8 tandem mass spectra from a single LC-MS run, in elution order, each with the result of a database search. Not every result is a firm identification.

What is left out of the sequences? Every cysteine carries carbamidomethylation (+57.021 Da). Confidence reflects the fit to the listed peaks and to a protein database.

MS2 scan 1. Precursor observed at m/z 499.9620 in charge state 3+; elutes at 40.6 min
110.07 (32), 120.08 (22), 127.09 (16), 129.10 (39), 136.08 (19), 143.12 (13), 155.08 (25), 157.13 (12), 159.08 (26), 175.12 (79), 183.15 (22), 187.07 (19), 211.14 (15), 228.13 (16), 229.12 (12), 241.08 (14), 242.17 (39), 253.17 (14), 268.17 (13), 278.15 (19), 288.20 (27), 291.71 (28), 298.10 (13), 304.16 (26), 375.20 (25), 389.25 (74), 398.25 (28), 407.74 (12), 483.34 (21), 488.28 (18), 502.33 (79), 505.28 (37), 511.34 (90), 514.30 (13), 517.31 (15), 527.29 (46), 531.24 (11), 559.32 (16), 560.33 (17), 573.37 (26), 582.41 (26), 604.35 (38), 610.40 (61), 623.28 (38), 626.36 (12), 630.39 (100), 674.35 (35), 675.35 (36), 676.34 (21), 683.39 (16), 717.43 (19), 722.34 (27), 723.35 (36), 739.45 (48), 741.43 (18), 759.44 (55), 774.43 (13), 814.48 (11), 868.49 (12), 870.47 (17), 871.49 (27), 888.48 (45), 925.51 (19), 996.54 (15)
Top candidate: LRQLVEEGALTLR
Est. probability: 0.99
Peak assignments:
110.07 32 unknown
120.08 22 unknown
127.09 16 b2-NH3++
129.10 39 unknown
136.08 19 unknown
143.12 13 unknown
155.08 25 unknown
157.13 12 unknown
159.08 26 int. EG-CO
175.12 79 y1
183.15 22 unknown
187.07 19 int. EG
211.14 15 unknown
228.13 16 unknown
229.12 12 int. VE
241.08 14 unknown
242.17 39 unknown
253.17 14 b2-NH3
268.17 13 unknown
278.15 19 unknown
288.20 27 y2
291.71 28 unknown
298.10 13 unknown
304.16 26 unknown
375.20 25 unknown
389.25 74 y3
398.25 28 b3
407.74 12 unknown
483.34 21 a4
488.28 18 unknown
502.33 79 y4
505.28 37 unknown
511.34 90 b4
514.30 13 unknown
517.31 15 unknown
527.29 46 unknown
531.24 11 unknown
559.32 16 unknown
560.33 17 unknown
573.37 26 y5
582.41 26 a5
604.35 38 unknown
610.40 61 b5
623.28 38 unknown
626.36 12 unknown
630.39 100 y6
674.35 35 unknown
675.35 36 unknown
676.34 21 unknown
683.39 16 unknown
717.43 19 unknown
722.34 27 unknown
723.35 36 unknown
739.45 48 b6
741.43 18 y7-H2O
759.44 55 y7
774.43 13 unknown
814.48 11 unknown
868.49 12 b7
870.47 17 y8-H2O
871.49 27 unknown
888.48 45 y8
925.51 19 b8
996.54 15 unknown
Likely also present: GGKVNAVGPLVGAVMK (3+, m/z 499.63): y2 278.15, y5 505.28, b6 527.29, y6 604.35, b7 626.36, b8 683.39, y7 717.43, y8 814.48

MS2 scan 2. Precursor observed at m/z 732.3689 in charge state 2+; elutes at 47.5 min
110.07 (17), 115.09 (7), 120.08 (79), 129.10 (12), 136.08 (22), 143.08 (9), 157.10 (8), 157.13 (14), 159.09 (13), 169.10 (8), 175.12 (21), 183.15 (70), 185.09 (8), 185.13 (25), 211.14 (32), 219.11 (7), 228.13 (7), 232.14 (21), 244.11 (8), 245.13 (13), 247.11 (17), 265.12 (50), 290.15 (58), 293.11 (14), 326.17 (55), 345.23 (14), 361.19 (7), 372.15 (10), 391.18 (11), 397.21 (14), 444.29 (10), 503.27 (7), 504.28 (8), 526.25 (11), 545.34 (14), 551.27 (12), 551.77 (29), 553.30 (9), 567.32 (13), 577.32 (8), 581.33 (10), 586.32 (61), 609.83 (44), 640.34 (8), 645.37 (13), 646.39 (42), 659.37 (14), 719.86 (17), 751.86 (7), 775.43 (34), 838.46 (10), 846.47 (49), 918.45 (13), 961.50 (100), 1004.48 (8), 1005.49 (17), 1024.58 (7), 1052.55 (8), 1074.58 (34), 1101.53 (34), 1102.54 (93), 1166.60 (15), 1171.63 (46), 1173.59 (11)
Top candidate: EYPLDAETTVIGR
Est. probability: 0.90
Peak assignments:
110.07 17 unknown
115.09 7 unknown
120.08 79 unknown
129.10 12 unknown
136.08 22 immonium Y
143.08 9 unknown
157.10 8 unknown
157.13 14 unknown
159.09 13 unknown
169.10 8 unknown
175.12 21 y1
183.15 70 unknown
185.09 8 unknown
185.13 25 unknown
211.14 32 unknown
219.11 7 unknown
228.13 7 unknown
232.14 21 y2
244.11 8 unknown
245.13 13 unknown
247.11 17 unknown
265.12 50 a2
290.15 58 unknown
293.11 14 b2
326.17 55 int. PLD
345.23 14 y3
361.19 7 unknown
372.15 10 b3-H2O
391.18 11 unknown
397.21 14 int. PLDA
444.29 10 y4
503.27 7 unknown
504.28 8 unknown
526.25 11 int. PLDAE
545.34 14 y5
551.27 12 unknown
551.77 29 unknown
553.30 9 unknown
567.32 13 unknown
577.32 8 y11-H2O++
581.33 10 unknown
586.32 61 y11++
609.83 44 unknown
640.34 8 unknown
645.37 13 unknown
646.39 42 y6
659.37 14 unknown
719.86 17 unknown
751.86 7 unknown
775.43 34 y7
838.46 10 unknown
846.47 49 y8
918.45 13 unknown
961.50 100 y9
1004.48 8 unknown
1005.49 17 unknown
1024.58 7 unknown
1052.55 8 unknown
1074.58 34 y10
1101.53 34 unknown
1102.54 93 unknown
1166.60 15 unknown
1171.63 46 y11
1173.59 11 unknown

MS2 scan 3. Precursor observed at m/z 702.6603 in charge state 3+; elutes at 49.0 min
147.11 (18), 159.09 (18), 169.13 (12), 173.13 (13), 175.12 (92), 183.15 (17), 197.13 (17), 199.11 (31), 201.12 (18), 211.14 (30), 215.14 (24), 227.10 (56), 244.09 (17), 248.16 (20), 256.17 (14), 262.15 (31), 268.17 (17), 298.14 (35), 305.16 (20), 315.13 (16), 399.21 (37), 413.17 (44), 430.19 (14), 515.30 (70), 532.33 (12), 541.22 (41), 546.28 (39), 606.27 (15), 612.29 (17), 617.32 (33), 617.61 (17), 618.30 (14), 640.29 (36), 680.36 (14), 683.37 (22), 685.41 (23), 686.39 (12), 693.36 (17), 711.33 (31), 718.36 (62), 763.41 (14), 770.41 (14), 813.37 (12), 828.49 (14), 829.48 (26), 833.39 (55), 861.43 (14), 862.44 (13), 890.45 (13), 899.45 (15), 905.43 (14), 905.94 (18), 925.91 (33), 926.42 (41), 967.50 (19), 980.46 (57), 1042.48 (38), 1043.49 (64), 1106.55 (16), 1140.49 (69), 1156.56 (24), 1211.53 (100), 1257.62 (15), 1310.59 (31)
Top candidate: AALPEADQVACFDTAFHSR
Est. probability: 0.99
Peak assignments:
147.11 18 unknown
159.09 18 unknown
169.13 12 unknown
173.13 13 unknown
175.12 92 y1
183.15 17 unknown
197.13 17 unknown
199.11 31 unknown
201.12 18 unknown
211.14 30 unknown
215.14 24 unknown
227.10 56 unknown
244.09 17 unknown
248.16 20 unknown
256.17 14 b3
262.15 31 y2
268.17 17 unknown
298.14 35 int. PEA
305.16 20 unknown
315.13 16 int. ADQ
399.21 37 y3
413.17 44 int. PEAD
430.19 14 unknown
515.30 70 unknown
532.33 12 unknown
541.22 41 int. PEADQ
546.28 39 y4
606.27 15 y10++
612.29 17 unknown
617.32 33 y5
617.61 17 y16+++
618.30 14 unknown
640.29 36 int. PEADQV
680.36 14 unknown
683.37 22 unknown
685.41 23 unknown
686.39 12 unknown
693.36 17 unknown
711.33 31 unknown
718.36 62 y6
763.41 14 unknown
770.41 14 unknown
813.37 12 unknown
828.49 14 unknown
829.48 26 unknown
833.39 55 y7
861.43 14 unknown
862.44 13 unknown
890.45 13 unknown
899.45 15 unknown
905.43 14 unknown
905.94 18 unknown
925.91 33 y16++
926.42 41 y16++ isotope
967.50 19 unknown
980.46 57 y8
1042.48 38 unknown
1043.49 64 unknown
1106.55 16 unknown
1140.49 69 y9
1156.56 24 unknown
1211.53 100 y10
1257.62 15 unknown
1310.59 31 y11

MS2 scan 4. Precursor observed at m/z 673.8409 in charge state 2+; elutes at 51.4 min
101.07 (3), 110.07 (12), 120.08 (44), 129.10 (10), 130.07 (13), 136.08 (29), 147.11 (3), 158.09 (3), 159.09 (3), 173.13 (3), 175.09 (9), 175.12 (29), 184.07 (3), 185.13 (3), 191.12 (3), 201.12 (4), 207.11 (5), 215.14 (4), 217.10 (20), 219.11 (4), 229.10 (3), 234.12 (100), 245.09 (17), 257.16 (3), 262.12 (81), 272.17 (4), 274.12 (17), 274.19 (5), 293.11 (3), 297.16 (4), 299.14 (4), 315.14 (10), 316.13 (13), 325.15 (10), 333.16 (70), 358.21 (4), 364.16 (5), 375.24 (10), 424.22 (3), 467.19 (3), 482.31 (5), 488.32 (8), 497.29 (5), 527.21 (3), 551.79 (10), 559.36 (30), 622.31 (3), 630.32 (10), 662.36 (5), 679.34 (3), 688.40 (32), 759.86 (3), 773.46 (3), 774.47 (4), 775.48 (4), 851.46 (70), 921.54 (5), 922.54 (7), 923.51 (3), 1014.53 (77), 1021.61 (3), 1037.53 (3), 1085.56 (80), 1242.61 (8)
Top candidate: NFAYYEALTVR
Est. probability: 0.99
Peak assignments:
101.07 3 unknown
110.07 12 unknown
120.08 44 immonium F
129.10 10 unknown
130.07 13 unknown
136.08 29 immonium Y
147.11 3 unknown
158.09 3 y1-NH3
159.09 3 unknown
173.13 3 int. TV-CO
175.09 9 unknown
175.12 29 y1
184.07 3 unknown
185.13 3 int. AL
191.12 3 int. FA-CO
201.12 4 int. TV
207.11 5 unknown
215.14 4 int. LT
217.10 20 unknown
219.11 4 int. FA
229.10 3 unknown
234.12 100 a2
245.09 17 b2-NH3
257.16 3 y2-NH3
262.12 81 b2
272.17 4 unknown
274.12 17 unknown
274.19 5 y2
293.11 3 int. YE
297.16 4 unknown
299.14 4 unknown
315.14 10 b3-H2O
316.13 13 b3-NH3
325.15 10 unknown
333.16 70 b3
358.21 4 y3-NH3
364.16 5 unknown
375.24 10 y3
424.22 3 unknown
467.19 3 unknown
482.31 5 unknown
488.32 8 y4
497.29 5 unknown
527.21 3 int. AYYE
551.79 10 unknown
559.36 30 y5
622.31 3 unknown
630.32 10 unknown
662.36 5 unknown
679.34 3 unknown
688.40 32 y6
759.86 3 unknown
773.46 3 unknown
774.47 4 unknown
775.48 4 unknown
851.46 70 y7
921.54 5 unknown
922.54 7 unknown
923.51 3 unknown
1014.53 77 y8
1021.61 3 unknown
1037.53 3 unknown
1085.56 80 y9
1242.61 8 unknown

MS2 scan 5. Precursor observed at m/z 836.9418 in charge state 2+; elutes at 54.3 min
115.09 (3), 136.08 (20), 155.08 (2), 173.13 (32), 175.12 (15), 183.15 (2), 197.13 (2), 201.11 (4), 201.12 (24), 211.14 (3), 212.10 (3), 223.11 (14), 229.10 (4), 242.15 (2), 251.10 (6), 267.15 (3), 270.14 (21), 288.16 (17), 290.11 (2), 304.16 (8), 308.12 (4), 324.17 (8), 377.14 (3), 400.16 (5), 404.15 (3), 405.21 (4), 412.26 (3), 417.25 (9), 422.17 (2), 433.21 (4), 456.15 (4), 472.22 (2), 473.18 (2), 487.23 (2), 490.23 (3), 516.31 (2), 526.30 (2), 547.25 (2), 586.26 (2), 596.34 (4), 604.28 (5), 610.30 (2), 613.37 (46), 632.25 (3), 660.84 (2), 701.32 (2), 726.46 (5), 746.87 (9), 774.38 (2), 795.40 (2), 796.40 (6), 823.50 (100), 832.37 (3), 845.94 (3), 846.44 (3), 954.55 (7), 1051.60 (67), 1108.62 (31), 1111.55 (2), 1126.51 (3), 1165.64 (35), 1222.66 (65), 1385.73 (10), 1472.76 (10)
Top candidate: SLSYGGGPMPLPVIER
Est. probability: 0.99
Peak assignments:
115.09 3 unknown
136.08 20 immonium Y
155.08 2 int. GP
173.13 32 a2
175.12 15 y1
183.15 2 int. PL-CO
197.13 2 int. PV
201.11 4 int. PM-CO
201.12 24 b2
211.14 3 int. PL
212.10 3 int. GGP
223.11 14 int. SY-CO
229.10 4 int. PM
242.15 2 unknown
251.10 6 int. SY
267.15 3 unknown
270.14 21 b3-H2O
288.16 17 b3
290.11 2 int. SYG-H2O
304.16 8 y2
308.12 4 int. SYG
324.17 8 unknown
377.14 3 unknown
400.16 5 unknown
404.15 3 unknown
405.21 4 unknown
412.26 3 unknown
417.25 9 y3
422.17 2 unknown
433.21 4 b4-H2O
456.15 4 unknown
472.22 2 unknown
473.18 2 unknown
487.23 2 unknown
490.23 3 b5-H2O
516.31 2 y4
526.30 2 y9++
547.25 2 b6-H2O
586.26 2 unknown
596.34 4 y5-NH3
604.28 5 b7-H2O
610.30 2 unknown
613.37 46 y5
632.25 3 unknown
660.84 2 unknown
701.32 2 b8-H2O
726.46 5 y6
746.87 9 unknown
774.38 2 unknown
795.40 2 unknown
796.40 6 unknown
823.50 100 y7
832.37 3 b9-H2O
845.94 3 unknown
846.44 3 unknown
954.55 7 y8
1051.60 67 y9
1108.62 31 y10
1111.55 2 unknown
1126.51 3 unknown
1165.64 35 y11
1222.66 65 y12
1385.73 10 y13
1472.76 10 y14

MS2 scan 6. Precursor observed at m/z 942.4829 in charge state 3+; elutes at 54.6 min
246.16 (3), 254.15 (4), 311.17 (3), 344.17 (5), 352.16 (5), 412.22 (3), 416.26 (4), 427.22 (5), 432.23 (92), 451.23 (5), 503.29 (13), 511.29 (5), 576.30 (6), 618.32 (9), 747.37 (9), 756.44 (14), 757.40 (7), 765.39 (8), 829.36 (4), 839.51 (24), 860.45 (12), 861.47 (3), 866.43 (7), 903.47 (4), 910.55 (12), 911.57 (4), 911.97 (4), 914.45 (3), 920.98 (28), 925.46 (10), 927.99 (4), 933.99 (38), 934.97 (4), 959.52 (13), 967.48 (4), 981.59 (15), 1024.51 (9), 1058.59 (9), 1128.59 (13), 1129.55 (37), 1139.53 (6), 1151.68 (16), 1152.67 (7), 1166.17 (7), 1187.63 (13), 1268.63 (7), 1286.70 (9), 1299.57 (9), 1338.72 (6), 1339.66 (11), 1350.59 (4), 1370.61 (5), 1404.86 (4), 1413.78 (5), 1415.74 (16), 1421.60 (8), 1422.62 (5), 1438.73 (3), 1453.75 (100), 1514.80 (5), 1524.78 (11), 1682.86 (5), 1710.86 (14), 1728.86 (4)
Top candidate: LVHDMIDTM(+15.99)YDAPGVGLAAPQIGVGLR
Est. probability: 0.70
Close rivals: LVHDM(+15.99)IDTMYDAPGVGLAAPQIGVGLR, 0.15
The doubt is over which residue is modified.
Peak assignments for the first candidate:
246.16 3 unknown
254.15 4 unknown
311.17 3 unknown
344.17 5 unknown
352.16 5 unknown
412.22 3 unknown
416.26 4 unknown
427.22 5 unknown
432.23 92 unknown
451.23 5 unknown
503.29 13 unknown
511.29 5 unknown
576.30 6 unknown
618.32 9 unknown
747.37 9 unknown
756.44 14 unknown
757.40 7 unknown
765.39 8 unknown
829.36 4 unknown
839.51 24 y8
860.45 12 unknown
861.47 3 unknown
866.43 7 unknown
903.47 4 unknown
910.55 12 y9
911.57 4 unknown
911.97 4 unknown
914.45 3 unknown
920.98 28 unknown
925.46 10 b8
927.99 4 unknown
933.99 38 unknown
934.97 4 unknown
959.52 13 unknown
967.48 4 unknown
981.59 15 y10
1024.51 9 unknown
1058.59 9 unknown
1128.59 13 unknown
1129.55 37 unknown
1139.53 6 unknown
1151.68 16 y12
1152.67 7 unknown
1166.17 7 unknown
1187.63 13 unknown
1268.63 7 unknown
1286.70 9 unknown
1299.57 9 unknown
1338.72 6 unknown
1339.66 11 unknown
1350.59 4 b11
1370.61 5 unknown
1404.86 4 unknown
1413.78 5 unknown
1415.74 16 unknown
1421.60 8 b12
1422.62 5 unknown
1438.73 3 unknown
1453.75 100 unknown
1514.80 5 unknown
1524.78 11 unknown
1682.86 5 unknown
1710.86 14 unknown
1728.86 4 unknown

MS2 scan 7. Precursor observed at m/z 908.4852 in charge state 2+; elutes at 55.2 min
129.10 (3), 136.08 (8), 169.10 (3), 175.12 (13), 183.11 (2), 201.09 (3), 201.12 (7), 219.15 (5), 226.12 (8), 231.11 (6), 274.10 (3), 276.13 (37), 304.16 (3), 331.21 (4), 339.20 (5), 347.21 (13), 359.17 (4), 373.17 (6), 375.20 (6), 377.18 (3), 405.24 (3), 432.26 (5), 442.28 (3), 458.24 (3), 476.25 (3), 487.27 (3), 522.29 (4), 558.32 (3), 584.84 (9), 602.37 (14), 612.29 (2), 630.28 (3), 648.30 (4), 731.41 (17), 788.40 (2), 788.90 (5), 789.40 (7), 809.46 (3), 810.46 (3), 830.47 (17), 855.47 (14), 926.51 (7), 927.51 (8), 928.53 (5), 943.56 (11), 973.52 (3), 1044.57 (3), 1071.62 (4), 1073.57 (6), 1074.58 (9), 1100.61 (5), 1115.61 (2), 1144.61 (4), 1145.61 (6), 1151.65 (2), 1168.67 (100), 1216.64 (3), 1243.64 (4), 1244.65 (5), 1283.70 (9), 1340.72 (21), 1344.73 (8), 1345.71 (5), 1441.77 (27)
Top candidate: AGFVTGDPQLVEGLTGVR
Est. probability: 0.99
Peak assignments:
129.10 3 unknown
136.08 8 unknown
169.10 3 unknown
175.12 13 y1
183.11 2 int. VT-H2O
201.09 3 unknown
201.12 7 int. VT
219.15 5 unknown
226.12 8 int. PQ
231.11 6 unknown
274.10 3 int. TGD
276.13 37 b3
304.16 3 int. GFV
331.21 4 y3
339.20 5 int. PQL
347.21 13 a4
359.17 4 unknown
373.17 6 int. VTGD
375.20 6 b4
377.18 3 unknown
405.24 3 unknown
432.26 5 y4
442.28 3 unknown
458.24 3 b5-H2O
476.25 3 b5
487.27 3 unknown
522.29 4 unknown
558.32 3 unknown
584.84 9 y11++
602.37 14 y6
612.29 2 unknown
630.28 3 b7-H2O
648.30 4 b7
731.41 17 y7
788.40 2 unknown
788.90 5 unknown
789.40 7 unknown
809.46 3 unknown
810.46 3 unknown
830.47 17 y8
855.47 14 unknown
926.51 7 unknown
927.51 8 unknown
928.53 5 unknown
943.56 11 y9
973.52 3 unknown
1044.57 3 unknown
1071.62 4 y10
1073.57 6 unknown
1074.58 9 unknown
1100.61 5 unknown
1115.61 2 unknown
1144.61 4 unknown
1145.61 6 unknown
1151.65 2 unknown
1168.67 100 y11
1216.64 3 unknown
1243.64 4 unknown
1244.65 5 unknown
1283.70 9 y12
1340.72 21 y13
1344.73 8 unknown
1345.71 5 unknown
1441.77 27 y14
Likely also present: RTPQLAAAYAAEFNAAFAPAEVVGQR (3+, m/z 907.14): b8 809.46, y8 855.47, y9 926.51, y10 1073.57, y11 1144.61, b12 1243.64

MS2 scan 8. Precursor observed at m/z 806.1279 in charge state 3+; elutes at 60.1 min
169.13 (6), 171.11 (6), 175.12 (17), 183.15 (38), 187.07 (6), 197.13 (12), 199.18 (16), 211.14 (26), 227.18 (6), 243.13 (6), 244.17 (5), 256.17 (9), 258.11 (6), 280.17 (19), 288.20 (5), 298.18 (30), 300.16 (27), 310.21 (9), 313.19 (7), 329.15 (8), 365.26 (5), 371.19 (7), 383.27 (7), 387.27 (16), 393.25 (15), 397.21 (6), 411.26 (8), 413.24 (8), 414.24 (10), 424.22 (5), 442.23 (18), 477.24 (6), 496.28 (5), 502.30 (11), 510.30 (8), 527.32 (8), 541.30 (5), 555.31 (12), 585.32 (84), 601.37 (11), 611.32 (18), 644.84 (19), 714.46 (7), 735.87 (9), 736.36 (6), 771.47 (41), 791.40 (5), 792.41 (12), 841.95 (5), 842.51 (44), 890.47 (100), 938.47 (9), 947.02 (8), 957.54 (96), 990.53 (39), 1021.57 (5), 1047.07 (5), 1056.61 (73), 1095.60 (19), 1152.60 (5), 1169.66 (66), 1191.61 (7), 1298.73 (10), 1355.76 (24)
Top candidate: LIPISLPVLWDPELAAEEVRR
Est. probability: 0.99
Peak assignments:
169.13 6 unknown
171.11 6 unknown
175.12 17 y1
183.15 38 unknown
187.07 6 unknown
197.13 12 unknown
199.18 16 a2
211.14 26 unknown
227.18 6 b2
243.13 6 unknown
244.17 5 unknown
256.17 9 int. LAA
258.11 6 unknown
280.17 19 y4++
288.20 5 unknown
298.18 30 int. PIS
300.16 27 unknown
310.21 9 int. LPV
313.19 7 unknown
329.15 8 unknown
365.26 5 unknown
371.19 7 unknown
383.27 7 unknown
387.27 16 unknown
393.25 15 unknown
397.21 6 unknown
411.26 8 int. IPIS
413.24 8 unknown
414.24 10 unknown
424.22 5 unknown
442.23 18 unknown
477.24 6 unknown
496.28 5 unknown
502.30 11 unknown
510.30 8 unknown
527.32 8 unknown
541.30 5 unknown
555.31 12 unknown
585.32 84 y10++
601.37 11 unknown
611.32 18 int. PVLWD
644.84 19 unknown
714.46 7 unknown
735.87 9 y12++
736.36 6 unknown
771.47 41 unknown
791.40 5 unknown
792.41 12 y13++
841.95 5 y14++
842.51 44 unknown
890.47 100 y15++
938.47 9 unknown
947.02 8 y16++
957.54 96 unknown
990.53 39 y17++
1021.57 5 unknown
1047.07 5 y18++
1056.61 73 unknown
1095.60 19 y19++
1152.60 5 y10-NH3
1169.66 66 unknown
1191.61 7 unknown
1298.73 10 unknown
1355.76 24 unknown

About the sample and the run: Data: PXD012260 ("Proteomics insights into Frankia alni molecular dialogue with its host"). Source organism: Frankia alni ACN14a. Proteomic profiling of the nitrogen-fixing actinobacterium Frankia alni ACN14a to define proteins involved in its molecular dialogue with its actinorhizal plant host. Sample details: strain: ACN14a. Digestion enzyme: trypsin. Measured on Q Exactive.